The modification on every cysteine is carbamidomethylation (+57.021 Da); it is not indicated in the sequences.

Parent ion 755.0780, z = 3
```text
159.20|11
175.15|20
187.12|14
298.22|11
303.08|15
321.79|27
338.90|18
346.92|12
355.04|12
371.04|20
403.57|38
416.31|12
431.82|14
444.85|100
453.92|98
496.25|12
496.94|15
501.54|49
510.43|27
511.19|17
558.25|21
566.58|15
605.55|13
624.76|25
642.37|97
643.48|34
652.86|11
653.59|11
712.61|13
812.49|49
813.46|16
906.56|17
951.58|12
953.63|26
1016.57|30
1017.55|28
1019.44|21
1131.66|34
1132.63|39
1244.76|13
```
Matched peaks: 453.92 (b8++) | 642.37 (y5) | 812.49 (y7) | 1132.63 (b10) | 403.57 (b7++) | 1131.66 (y10) | 643.48 (y5 isotope) | 1016.57 (y9) | 510.43 (b9++) | 321.79 (y5++) | 624.76 (b11++) | 1019.44 (b9) | 175.15 (y1) | 338.90 (b6++) | 906.56 (b8) | 813.46 (y7 isotope) | 566.58 (y10++) | 187.12 (a2) | 1244.76 (y11) | 416.31 (y3) | 652.86 (b12++)
Ranked matches:
1. TLRPHAETLIDGFGIPEQLR (99%)
Molecular formula: C101H163N29O30; Calculated mass: 2262.2121 Da; Precursor error: +0.0 ppm; Matched intensity: 61%; Bonds covered: 11 of 19; Protein: acyl-CoA oxidase (MSMEG_4474, A0R0Q9); Residues: 608-627; Neutral mass: 2262.212 Da

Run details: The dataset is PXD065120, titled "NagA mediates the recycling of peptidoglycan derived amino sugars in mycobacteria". Sample from Mycolicibacterium smegmatis. Recorded for this sample: material: whole cells; medium: Middlebrook 7H9; time: mid-exponential phase (OD600 0.8); genotype: wild type. Enzyme used for proteolysis: trypsin. Mass spectrometer used: Orbitrap Fusion. Fragment masses are of low resolution, good to about 0.5 m/z.